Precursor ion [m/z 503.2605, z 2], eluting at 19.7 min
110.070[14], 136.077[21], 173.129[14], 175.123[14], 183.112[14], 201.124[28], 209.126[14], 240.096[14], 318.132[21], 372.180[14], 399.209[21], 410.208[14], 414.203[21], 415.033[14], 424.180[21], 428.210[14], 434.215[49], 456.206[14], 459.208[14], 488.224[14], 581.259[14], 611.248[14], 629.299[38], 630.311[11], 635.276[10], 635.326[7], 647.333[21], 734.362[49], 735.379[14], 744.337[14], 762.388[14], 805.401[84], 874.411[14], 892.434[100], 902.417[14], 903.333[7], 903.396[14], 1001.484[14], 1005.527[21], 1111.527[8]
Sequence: LSASNVVC(+57.02)R (near certain)
Molecular formula: C40H72N14O14S
Error: -0.9 ppm
Bonds covered: 5 of 8
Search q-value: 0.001
Source protein: Uncharacterized protein LOC101494066 isoform X1 (LOC101494066, A0A1S2Y2G2)
Taxon: Cicer arietinum
Interpreted peaks:
173.129 a2
183.112 b2-H2O
201.124 b2
434.215 y3
456.206 b5-NH3
630.311 y5-NH3
647.333 y5
734.362 y6
805.401 y7
892.434 y8

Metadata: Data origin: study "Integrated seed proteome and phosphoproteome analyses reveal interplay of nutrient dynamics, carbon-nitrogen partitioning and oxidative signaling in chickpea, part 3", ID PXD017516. Organism of origin: Cicer arietinum. Proteolytic enzyme: trypsin. Instrument for these spectra: TripleTOF 6600.